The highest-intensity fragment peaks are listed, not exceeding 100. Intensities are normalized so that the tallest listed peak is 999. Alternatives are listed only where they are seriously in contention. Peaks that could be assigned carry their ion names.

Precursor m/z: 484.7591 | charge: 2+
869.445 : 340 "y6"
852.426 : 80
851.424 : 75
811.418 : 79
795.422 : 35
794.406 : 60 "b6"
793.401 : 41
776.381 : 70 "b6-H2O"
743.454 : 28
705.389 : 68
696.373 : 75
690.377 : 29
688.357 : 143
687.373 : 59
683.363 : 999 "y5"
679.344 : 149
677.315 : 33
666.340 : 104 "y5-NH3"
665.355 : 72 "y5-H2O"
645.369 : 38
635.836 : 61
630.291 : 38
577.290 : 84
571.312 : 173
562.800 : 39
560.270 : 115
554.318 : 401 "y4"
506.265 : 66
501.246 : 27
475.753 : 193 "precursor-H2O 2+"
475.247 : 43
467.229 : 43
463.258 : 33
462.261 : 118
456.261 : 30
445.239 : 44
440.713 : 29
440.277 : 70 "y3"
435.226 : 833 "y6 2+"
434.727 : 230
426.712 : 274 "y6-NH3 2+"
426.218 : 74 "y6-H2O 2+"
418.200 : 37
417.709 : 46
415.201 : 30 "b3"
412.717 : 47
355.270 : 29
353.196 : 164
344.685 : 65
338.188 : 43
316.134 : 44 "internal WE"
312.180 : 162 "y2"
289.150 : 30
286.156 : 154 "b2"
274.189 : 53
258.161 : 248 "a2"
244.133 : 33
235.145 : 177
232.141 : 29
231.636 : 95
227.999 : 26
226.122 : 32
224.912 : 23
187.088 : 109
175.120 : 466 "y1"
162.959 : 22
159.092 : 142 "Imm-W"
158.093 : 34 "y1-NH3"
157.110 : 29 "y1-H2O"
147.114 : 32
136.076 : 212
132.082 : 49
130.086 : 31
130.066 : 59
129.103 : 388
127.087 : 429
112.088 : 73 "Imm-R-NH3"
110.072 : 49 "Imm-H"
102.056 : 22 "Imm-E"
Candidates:
* VWENKHR: very high, 99%
Molecular formula: C43H65N15O11; Calculated monoisotopic mass: 967.4988 Da; Mass error: +5.0 ppm; Share of listed intensity explained: 53%; Cleavages seen: 6 of 6; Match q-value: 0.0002; From protein: Adenylyl-sulfate reductase (DEACI_0465, A0A8S0XAH9); Protein positions: 558-564; Stretches of unproven order: none

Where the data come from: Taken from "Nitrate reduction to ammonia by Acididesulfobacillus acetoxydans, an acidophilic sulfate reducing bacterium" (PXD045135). Taxon: Acididesulfobacillus acetoxydans. Sample details: strain: DSM 29876; material: cells; medium: anoxic basal medium with glycerol and yeast extract; time: mid-exponential phase; treatment: sulfate as electron acceptor (20 mM sulfate). Digestion protease: trypsin. Acquired on Orbitrap Exploris 480 with HCD.